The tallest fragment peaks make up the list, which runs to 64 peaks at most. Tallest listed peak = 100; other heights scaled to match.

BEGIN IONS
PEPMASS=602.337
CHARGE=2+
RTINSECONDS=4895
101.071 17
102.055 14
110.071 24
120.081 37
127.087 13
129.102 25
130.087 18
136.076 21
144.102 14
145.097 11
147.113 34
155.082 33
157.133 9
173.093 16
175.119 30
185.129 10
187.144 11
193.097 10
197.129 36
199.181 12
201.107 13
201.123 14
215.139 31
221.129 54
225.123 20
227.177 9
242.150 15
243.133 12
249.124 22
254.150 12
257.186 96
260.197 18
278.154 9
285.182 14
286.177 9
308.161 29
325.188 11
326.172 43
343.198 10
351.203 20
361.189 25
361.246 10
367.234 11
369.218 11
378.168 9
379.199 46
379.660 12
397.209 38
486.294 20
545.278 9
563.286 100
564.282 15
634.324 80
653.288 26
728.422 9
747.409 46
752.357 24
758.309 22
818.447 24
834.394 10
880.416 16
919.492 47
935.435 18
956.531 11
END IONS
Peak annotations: 147.113: y_1, 278.154: y_2, 379.199: y_3, 563.286: y_5, 634.324: y_6, 747.409: y_7, 243.133: b_2, 129.102: y_1-H2O, 130.087: y_1-NH3, 361.189: y_3-H2O, 545.278: y_5-H2O, 225.123: b_2-H2O, 102.055: a_1, 215.139: a_2, 286.177: int(TLA)
Proposed peptides:
1. EIITLAPSTMK	98%
Chemical formula: C53H94N12O17S | Calculated monoisotopic mass: 1202.6581 Da | Bond coverage: 7 of 10 | From protein: Beta-actin-like protein 2 (ACTBL2, Q562R1) | Residues: 317-327 | Organism: Homo sapiens

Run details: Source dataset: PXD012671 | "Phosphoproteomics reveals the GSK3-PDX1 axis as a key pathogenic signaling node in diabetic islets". The study's record names Homo sapiens and Mus musculus. Sample details: material: pancreatic islets. The peptides come from proteins digested with trypsin. Precursors were fragmented using HCD; instrument: Q Exactive.